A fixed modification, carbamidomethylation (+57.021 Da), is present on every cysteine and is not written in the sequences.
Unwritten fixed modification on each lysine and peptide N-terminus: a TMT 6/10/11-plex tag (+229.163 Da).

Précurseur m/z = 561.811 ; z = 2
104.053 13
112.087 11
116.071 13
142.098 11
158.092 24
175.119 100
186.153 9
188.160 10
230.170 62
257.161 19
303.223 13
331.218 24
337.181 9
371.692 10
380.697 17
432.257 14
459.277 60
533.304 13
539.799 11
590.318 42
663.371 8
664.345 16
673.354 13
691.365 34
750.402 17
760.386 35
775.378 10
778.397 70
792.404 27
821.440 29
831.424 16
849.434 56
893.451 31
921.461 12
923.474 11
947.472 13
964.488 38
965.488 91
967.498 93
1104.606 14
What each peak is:
| m/z | ion |
|---|---|
| 104.05 | imm. M |
| 112.09 | imm. R-NH3 |
| 158.09 | y(1)-NH3 |
| 175.12 | y(1) |
| 230.17 | whole tag |
| 257.16 | y(2)-NH3 |
| 303.22 | a(1) |
| 331.22 | b(1) |
| 432.26 | y(4) |
| 459.28 | b(2) |
| 533.30 | y(5) |
| 590.32 | b(3) |
| 663.37 | a(4) |
| 664.35 | y(6) |
| 673.35 | b(4)-H2O |
| 691.37 | b(4) |
| 750.40 | a(5) |
| 760.39 | b(5)-H2O |
| 775.38 | y(7)-NH3 |
| 778.40 | b(5) |
| 792.40 | y(7) |
| 821.44 | a(6) |
| 831.42 | b(6)-H2O |
| 849.43 | b(6) |
Best hit: TQMTSAVR (99%)
Modified residues: only the fixed ones; Elemental formula: C43[13C]4H84N13[15N]O15S; Calculated monoisotopic mass: 1121.6066 Da; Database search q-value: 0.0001; From protein: DNA-dependent protein kinase catalytic subunit (PRKDC, P78527); Residues: 206-213; Protein's organism: Homo sapiens

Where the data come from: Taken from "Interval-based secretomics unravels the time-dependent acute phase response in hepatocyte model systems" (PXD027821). Organism(s): Homo sapiens. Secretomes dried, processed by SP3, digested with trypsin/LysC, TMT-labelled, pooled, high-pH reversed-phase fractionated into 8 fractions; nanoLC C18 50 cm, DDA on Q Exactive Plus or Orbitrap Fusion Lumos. Sample details: material: secretome (cell culture supernatant). Peptides were generated by digestion with trypsin.